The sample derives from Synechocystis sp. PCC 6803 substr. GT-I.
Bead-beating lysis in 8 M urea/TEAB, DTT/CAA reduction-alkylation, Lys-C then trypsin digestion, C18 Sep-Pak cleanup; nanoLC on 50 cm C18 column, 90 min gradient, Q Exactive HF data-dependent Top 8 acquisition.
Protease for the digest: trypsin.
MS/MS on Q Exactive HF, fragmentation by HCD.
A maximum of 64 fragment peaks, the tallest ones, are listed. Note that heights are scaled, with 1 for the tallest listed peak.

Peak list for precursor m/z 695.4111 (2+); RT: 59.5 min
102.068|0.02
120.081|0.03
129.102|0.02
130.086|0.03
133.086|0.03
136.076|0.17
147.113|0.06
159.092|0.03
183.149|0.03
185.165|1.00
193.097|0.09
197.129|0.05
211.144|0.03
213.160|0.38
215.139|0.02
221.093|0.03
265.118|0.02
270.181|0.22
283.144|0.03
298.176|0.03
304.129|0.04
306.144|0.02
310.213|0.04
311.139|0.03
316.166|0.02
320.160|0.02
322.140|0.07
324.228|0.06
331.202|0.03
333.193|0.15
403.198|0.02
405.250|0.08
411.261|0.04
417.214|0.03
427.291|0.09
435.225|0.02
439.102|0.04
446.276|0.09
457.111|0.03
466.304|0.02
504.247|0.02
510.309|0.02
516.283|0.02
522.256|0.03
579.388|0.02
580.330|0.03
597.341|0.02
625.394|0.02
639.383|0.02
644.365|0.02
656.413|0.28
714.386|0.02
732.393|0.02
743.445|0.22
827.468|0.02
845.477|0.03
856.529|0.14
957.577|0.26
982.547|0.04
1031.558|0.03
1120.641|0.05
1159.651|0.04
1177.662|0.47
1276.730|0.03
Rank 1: LVGYTLSPLLWK
Confidence in the match: near certain
Close rivals: none
Modified residues: none
Share of listed intensity explained: 84%
Backbone bonds with an ion: 10 of 11
Protein: DNA topoisomerase 1 (topA, P73810)
Taxon: Synechocystis sp.
Order not shown by the fragments: P8-L9
Peak assignments: 129.102 (y1-H2O), 130.086 (y1-NH3), 136.076 (imm(Y)), 147.113 (y1), 159.092 (imm(W)), 183.149 (PL-CO internal), 185.165 (a2), 193.097 (GY-CO internal), 197.129 (TL-H2O internal), 211.144 (PL internal), 213.160 (b2), 215.139 (TL internal), 221.093 (GY internal), 265.118 (YT internal), 270.181 (b3), 298.176 (LSP internal), 304.129 (GYT-H2O internal), 316.166 (y2-NH3), 320.160 (VGY internal), 322.140 (GYT internal), 324.228 (PLL internal), 333.193 (y2), 411.261 (LSPL internal), 435.225 (GYTL internal), 446.276 (y3), 510.309 (PLLW internal), 516.283 (b5-H2O), 580.330 (y10-H2O 2+), 639.383 (y5-NH3), 656.413 (y5), 743.445 (y6), 856.529 (y7), 957.577 (y8), 1120.641 (y9), 1159.651 (y10-H2O), 1177.662 (y10), 1276.730 (y11)